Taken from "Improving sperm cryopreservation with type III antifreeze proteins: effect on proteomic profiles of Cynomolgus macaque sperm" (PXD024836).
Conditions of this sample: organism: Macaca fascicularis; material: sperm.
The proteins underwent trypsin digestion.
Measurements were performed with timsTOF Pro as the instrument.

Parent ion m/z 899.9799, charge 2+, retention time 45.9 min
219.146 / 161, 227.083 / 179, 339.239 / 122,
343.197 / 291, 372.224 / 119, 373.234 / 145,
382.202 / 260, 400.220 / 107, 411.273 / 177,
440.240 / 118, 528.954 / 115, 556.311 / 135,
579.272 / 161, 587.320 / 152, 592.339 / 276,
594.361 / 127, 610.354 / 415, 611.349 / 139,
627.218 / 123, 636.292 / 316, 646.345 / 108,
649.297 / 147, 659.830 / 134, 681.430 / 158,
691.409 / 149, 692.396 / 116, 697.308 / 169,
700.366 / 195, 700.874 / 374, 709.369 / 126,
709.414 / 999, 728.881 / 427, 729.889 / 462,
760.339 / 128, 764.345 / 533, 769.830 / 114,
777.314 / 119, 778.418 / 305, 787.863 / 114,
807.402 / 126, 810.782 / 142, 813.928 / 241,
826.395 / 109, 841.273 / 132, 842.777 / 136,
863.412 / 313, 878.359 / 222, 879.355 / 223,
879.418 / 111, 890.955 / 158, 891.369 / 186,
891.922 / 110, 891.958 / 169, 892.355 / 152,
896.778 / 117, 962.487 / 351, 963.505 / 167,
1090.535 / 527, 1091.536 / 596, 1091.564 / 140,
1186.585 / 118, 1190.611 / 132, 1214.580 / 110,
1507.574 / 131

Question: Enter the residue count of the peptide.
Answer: The peptide is 19 residues long.

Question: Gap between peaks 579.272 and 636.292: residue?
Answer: It works out to 57.020, which fits glycine (G) (residue mass 57.021).

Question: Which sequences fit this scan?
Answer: TAAVGPLVGAVVQGTDSTR
Est. probability: 99%

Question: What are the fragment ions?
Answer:
| m/z | ion |
|---|---|
| 343.197 | b4 |
| 382.202 | b5-H2O |
| 400.220 | b5 |
| 579.272 | y5 |
| 592.339 | b7-H2O |
| 610.354 | b7 |
| 636.292 | y6 |
| 691.409 | b8-H2O |
| 700.366 | y14^2 |
| 709.414 | b8 |
| 728.881 | y15^2 |
| 764.345 | y7 |
| 778.418 | y16^2 |
| 813.928 | y17^2 |
| 863.412 | y8 |
| 890.955 | p-H2O^2 |
| 962.487 | y9 |
| 1090.535 | y11 |
| 1091.536 | y11 iso1 |

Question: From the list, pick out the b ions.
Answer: b4, b5, b7 and b8.

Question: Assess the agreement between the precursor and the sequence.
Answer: Calculated m/z: 899.9865; error: -7.3 ppm.

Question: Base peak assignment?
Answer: The peak at m/z 709.414 is b8: the first 8 residues (TAAVGPLV), charge 1+.

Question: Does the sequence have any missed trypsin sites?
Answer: The peptide contains none.